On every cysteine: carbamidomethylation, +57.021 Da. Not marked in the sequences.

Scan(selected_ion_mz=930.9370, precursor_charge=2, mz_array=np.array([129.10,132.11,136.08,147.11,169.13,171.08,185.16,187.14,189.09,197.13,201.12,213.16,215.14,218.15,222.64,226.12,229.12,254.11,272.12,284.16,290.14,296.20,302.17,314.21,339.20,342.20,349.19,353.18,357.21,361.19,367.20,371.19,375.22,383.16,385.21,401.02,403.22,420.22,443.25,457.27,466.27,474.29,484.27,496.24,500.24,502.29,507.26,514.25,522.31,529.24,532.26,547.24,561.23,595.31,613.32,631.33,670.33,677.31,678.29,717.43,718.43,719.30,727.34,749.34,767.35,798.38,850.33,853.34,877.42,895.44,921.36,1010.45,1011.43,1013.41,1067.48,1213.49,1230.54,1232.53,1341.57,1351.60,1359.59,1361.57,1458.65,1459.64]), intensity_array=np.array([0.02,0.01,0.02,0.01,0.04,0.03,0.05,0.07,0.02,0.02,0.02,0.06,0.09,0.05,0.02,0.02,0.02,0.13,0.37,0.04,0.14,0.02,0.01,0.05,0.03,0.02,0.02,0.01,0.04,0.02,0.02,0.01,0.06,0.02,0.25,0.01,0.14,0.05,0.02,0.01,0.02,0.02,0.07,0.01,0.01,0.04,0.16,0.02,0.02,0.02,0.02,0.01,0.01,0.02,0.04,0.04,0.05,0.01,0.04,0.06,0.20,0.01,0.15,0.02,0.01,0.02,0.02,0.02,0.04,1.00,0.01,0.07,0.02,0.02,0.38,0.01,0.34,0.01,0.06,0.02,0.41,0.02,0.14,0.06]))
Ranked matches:
1. TSTLVEYGDPAGYSAMAK | 0.99
PTMs: none; Cleavages seen: 16 of 17; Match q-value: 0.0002; Species: Verticillium dahliae; Measured neutral mass: 1859.859 Da; Residues the ladder does not order: T1-S2
What each peak is:
y(1)+	147.11
y(2)+	218.15
y(3)+	349.19
y(4)+	420.22
y(5)+	507.26
y(6)+	670.33
y(7)+	727.34
y(8)+	798.38
y(9)+	895.44
y(10)+	1010.45
y(11)+	1067.48
y(12)+	1230.54
y(13)+	1359.59
y(14)+	1458.65
b(2)+	189.09
b(3)+	290.14
b(4)+	403.22
b(5)+	502.29
b(6)+	631.33
y(1)-H2O+	129.10
y(2)-NH3+	201.12
y(9)-H2O+	877.42
y(13)-H2O+	1341.57
b(2)-H2O+	171.08
b(3)-H2O+	272.12
b(4)-H2O+	385.21
b(5)-H2O+	484.27
b(6)-H2O+	613.32
a(4)+	375.22
a(5)+	474.29
internal-LV-CO	185.16
internal-TL-CO	187.14
internal-TL-H2O	197.13
internal-LV	213.16
internal-TL	215.14
internal-PAG	226.12
internal-VE	229.12
internal-STL-H2O	284.16
internal-TLV-H2O	296.20
internal-STL	302.17
internal-TLV	314.21
internal-LVE	342.20
internal-TLVE	443.25
imm(Y)	136.08

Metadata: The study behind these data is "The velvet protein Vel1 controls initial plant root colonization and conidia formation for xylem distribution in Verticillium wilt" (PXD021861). Source organism: Verticillium dahliae JR2. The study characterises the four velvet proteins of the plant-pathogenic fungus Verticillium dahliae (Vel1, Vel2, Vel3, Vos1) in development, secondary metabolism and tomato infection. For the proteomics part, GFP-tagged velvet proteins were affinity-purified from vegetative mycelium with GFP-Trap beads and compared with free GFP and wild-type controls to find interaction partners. Proteins were subjected to digestion with trypsin. The mass spectrometer was Q Exactive HF. These are deconvoluted peaks, so an ion of higher charge, the precursor included, can appear at its 1+ m/z.